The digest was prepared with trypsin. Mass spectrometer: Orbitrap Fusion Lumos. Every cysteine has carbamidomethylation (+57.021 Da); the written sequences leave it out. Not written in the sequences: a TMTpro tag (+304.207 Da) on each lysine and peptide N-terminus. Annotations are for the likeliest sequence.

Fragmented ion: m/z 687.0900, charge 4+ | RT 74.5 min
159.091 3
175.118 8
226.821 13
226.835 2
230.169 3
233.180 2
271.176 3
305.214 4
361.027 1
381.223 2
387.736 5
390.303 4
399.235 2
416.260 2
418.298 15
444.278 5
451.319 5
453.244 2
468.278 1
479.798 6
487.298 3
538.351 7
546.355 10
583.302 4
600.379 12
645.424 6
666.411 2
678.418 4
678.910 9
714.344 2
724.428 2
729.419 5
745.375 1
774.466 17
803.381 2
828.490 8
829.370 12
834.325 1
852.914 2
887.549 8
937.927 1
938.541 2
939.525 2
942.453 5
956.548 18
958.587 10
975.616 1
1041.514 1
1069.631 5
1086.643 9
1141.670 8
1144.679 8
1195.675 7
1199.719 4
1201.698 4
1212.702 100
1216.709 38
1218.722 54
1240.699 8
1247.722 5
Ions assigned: 451.319 -> y_1 +K; 538.351 -> y_2 +S; 724.428 -> y_3 +W; 803.381 -> y_10^2; 852.914 -> y_11^2 +V; 468.278 -> b_1 +Y; 583.302 -> b_2 +D; 714.344 -> b_3 +M; 829.370 -> b_4 +D; 942.453 -> b_5 +L; 1041.514 -> b_6 +V; 937.927 -> b_13^2; 159.091 -> imm. W; 305.214 -> cleaved tag
Proposed peptides:
1) YDMDLVVCGHHQDFWSK [0.90]
Precursor mass error: -1.0 ppm
Explained intensity: 10%
Bond coverage: 11 of 16
Observed mass: 2744.331 Da
Likely also present: LQVELAQLR [z=2] - 175.118 -> y_1; 416.260 -> y_3; 487.298 -> y_4; 546.355 -> b_2; 600.379 -> y_5; 645.424 -> b_3; 729.419 -> y_6; 774.466 -> b_4; 828.490 -> y_7; 887.549 -> b_5; 956.548 -> y_8; 958.587 -> b_6; 1086.643 -> b_7